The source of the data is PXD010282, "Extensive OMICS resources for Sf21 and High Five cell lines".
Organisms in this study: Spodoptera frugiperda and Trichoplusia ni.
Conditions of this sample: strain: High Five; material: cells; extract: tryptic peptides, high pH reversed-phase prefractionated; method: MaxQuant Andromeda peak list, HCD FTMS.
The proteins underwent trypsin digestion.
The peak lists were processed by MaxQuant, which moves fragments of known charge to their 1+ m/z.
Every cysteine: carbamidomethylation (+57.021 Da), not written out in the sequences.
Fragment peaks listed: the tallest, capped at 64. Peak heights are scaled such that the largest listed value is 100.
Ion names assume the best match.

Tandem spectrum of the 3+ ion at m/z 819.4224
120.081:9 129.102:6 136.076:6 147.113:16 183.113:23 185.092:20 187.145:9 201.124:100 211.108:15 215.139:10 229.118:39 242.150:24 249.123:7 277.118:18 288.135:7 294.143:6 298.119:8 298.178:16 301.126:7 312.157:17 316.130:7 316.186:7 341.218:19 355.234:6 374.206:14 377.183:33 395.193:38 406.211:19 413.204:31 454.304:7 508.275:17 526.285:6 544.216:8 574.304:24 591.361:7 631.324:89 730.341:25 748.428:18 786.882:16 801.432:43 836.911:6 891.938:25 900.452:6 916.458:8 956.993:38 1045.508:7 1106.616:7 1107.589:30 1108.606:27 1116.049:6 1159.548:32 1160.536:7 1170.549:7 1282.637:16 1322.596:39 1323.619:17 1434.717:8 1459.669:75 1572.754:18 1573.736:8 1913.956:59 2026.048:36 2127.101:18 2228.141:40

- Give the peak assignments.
  y1-H2O 129.102, Imm-Y 136.076, y1 147.113, internal TI-CO 187.145, a2 201.124, b2-H2O 211.108, internal TI 215.139, b2 229.118, internal LQ 242.150, internal TTI-H2O 298.178, b3-H2O 312.157, internal TTI 316.186, internal LQV 341.218, internal ILQ 355.234, y3 406.211, b4-H2O 413.204, internal ILQV 454.304, b5-H2O 526.285, internal HYNE 544.216, y5 574.304, y6 631.324, y13^2+ 730.341, y14^2+ 786.882, y8 801.432, y16-NH3^2+ 891.938, y16^2+ 900.452, y9 916.458, y17^2+ 956.993, y10 1045.508, y11 1159.548, y12 1322.596, y13 1459.669, y14 1572.754, y18 2026.048, y19 2127.101, y20 2228.141

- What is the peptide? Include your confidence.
  EVTTILQVIHYNEDGIGPACVK
Conf.: confident